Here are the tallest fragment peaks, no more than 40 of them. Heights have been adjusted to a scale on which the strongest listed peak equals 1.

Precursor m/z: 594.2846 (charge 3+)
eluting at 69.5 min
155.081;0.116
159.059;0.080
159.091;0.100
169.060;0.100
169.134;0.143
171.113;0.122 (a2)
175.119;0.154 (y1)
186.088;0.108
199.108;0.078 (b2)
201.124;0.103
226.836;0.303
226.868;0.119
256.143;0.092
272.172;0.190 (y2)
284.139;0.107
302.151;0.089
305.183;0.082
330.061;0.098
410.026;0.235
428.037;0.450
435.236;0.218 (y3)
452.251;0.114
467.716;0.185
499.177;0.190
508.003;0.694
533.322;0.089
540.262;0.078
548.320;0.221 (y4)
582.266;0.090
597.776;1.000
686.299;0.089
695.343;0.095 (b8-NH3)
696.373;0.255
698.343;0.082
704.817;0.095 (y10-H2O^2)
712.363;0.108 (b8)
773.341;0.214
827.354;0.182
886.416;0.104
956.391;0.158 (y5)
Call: TPVGNTAAIC(+305.07)IYPR
Certainty: fairly confident
Formula: C75H121N21O25S2; Monoisotopic mass: 1779.8284 Da; Share of listed intensity explained: 20%; Protein match: Deoxyribose-phosphate aldolase (deoC, Q8XB36); Taxon: Escherichia coli; Order taken from the database: T1-P2, V3-A8

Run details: Origin (species): Escherichia coli. Recorded for this sample: material: cells. Protease for the digest: trypsin. The method of fragmentation was HCD.